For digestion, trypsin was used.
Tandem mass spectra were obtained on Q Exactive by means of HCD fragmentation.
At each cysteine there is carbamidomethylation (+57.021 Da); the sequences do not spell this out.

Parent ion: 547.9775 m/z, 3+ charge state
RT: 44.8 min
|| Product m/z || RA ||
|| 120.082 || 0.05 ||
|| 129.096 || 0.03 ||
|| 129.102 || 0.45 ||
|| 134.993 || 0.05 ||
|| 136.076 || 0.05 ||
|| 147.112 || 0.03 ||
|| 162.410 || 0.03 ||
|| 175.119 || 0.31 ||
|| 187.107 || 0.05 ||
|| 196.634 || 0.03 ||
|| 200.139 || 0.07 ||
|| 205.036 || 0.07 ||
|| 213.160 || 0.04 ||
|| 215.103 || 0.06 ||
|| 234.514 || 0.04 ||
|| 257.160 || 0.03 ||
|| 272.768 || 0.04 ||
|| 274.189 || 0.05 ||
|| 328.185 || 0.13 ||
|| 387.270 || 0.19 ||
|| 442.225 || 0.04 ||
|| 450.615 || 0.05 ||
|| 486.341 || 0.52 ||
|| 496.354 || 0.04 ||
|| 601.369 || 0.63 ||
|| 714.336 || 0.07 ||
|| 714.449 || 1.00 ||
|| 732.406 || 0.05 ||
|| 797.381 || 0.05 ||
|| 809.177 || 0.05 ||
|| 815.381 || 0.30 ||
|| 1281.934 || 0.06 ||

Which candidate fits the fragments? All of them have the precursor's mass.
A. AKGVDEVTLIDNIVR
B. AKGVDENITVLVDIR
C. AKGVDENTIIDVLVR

Option C: AKGVDENTIIDVLVR.

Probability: 0.99
What each peak is:
175.119,y_1
187.107,int. VD-CO
200.139,b_2
213.160,int. VL
215.103,int. VD
257.160,b_3
274.189,y_2
328.185,int. IDV
387.270,y_3
486.341,y_4
601.369,y_5
714.336,b_7
714.449,y_6
797.381,b_8-H2O
815.381,b_8